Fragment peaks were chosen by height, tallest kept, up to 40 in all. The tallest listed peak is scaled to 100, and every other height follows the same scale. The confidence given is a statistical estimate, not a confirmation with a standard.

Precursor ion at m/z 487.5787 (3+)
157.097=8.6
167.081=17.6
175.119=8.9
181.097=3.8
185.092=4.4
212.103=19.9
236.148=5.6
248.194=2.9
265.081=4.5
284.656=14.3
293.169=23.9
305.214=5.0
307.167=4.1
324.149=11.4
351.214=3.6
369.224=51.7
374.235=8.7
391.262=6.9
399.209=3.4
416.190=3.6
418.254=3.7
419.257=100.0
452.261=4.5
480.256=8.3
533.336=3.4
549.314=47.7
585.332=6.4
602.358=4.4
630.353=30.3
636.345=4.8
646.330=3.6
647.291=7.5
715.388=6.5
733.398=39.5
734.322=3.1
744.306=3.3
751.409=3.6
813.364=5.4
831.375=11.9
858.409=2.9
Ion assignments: 175.119: y1, 369.224: y3, 647.291: y5, 324.149: y5++, 734.322: y6, 831.375: y7, 416.190: y7++, 419.257: b1, 630.353: b3, 351.214: y3-H2O, 452.261: y4-H3PO4, 549.314: y5-H3PO4, 636.345: y6-H3PO4, 733.398: y7-H3PO4, 813.364: y7-H2O, 391.262: a1, 602.358: a3, 157.097: int PS-CO, 167.081: int PS-H2O, 185.092: int PS, 212.103: int PN, 305.214: tag ion
Proposed peptide: [TMTpro]-NPNPSPT[Phospho]PPR (99%)
Elemental formula: C54[13C]7H99N16[15N]2O21P
Calculated mass: 1459.7145 Da
Explained intensity: 78%
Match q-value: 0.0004
Protein: Histone acetyltransferase KAT2B (KAT2B, Q92831)
Neutral mass: 1459.714 Da
Order not shown by the fragments: P2-N3, P6-T7

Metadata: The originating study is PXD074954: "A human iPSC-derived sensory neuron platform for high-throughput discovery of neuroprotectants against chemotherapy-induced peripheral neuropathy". Biological source: Homo sapiens. Sample conditions: run type: fraction series; extract: Fe-NTA phosphopeptide enrichment; fraction: 21. The protease used was trypsin. Tandem mass spectra were obtained on Orbitrap Ascend by means of HCD fragmentation.